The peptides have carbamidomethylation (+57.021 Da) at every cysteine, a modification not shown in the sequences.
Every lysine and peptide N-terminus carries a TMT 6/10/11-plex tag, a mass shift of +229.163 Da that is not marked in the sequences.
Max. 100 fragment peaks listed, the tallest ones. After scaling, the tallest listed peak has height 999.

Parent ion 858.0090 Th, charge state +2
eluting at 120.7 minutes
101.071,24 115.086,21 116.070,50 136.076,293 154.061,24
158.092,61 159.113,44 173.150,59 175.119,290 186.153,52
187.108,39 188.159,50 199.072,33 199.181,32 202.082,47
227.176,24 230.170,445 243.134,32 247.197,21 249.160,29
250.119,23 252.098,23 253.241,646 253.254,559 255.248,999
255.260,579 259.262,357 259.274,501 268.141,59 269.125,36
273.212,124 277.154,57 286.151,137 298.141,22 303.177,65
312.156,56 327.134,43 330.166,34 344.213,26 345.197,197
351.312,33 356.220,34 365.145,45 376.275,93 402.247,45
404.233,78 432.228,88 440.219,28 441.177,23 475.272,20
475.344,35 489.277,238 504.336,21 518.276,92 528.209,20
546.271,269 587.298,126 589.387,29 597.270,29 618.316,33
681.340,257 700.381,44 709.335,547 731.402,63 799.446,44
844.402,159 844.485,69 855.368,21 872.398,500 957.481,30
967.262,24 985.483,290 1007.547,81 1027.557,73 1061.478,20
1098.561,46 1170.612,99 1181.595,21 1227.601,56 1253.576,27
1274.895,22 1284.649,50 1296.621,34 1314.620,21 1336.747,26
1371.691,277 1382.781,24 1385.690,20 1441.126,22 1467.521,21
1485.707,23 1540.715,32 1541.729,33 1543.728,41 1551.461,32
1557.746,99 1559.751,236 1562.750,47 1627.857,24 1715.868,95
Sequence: NQDIVIDVNVK
Confidence: highly likely, 90%
Calculated mass: 1714.0031 Da
Error: +0.2 ppm
Intensity explained: 9%
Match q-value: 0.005
Source protein: Lysosomal-associated transmembrane protein (MGAL_10B015531, A0A8B6EY18)
Location: 68-78
Protein's organism: Mytilus galloprovincialis
Precursor neutral mass: 1714.003 Da
Residues whose order the peaks leave open: Q2-D3
What each peak is: {"y1": 376.275, "y2": 475.344, "y3": 589.387, "y5(2+)": 402.247, "b1": 344.213, "b3": 587.298, "b4": 700.381, "b5": 799.446, "b7": 1027.557, "immonium Q": 101.071, "whole tag": 230.170}
Another precursor seems to contribute: DSNYYLLESVQR, 2+, precursor 858.44. Ions: y1 175.119, y2 303.177, b2 432.228, y4 489.277, b3 546.271, y5 618.316, b4 709.335, y6 731.402, y7 844.485, b5 872.398, b6 985.483, y8 1007.547, b7 1098.561, y9 1170.612, b8 1227.601, y10 1284.649, y11 1371.691

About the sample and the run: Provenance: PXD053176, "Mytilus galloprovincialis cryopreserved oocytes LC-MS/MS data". The sample was sourced from Mytilus galloprovincialis. Recorded for this sample: material: oocytes; multiplexed conditions: seawater control, DMSO 1.5 M, ethylene glycol 1.5 M, each cryoprotectant with flash freezing or monitored slow freezing; fraction: 3. The proteins were cleaved with trypsin. Spectra from LTQ Orbitrap Elite.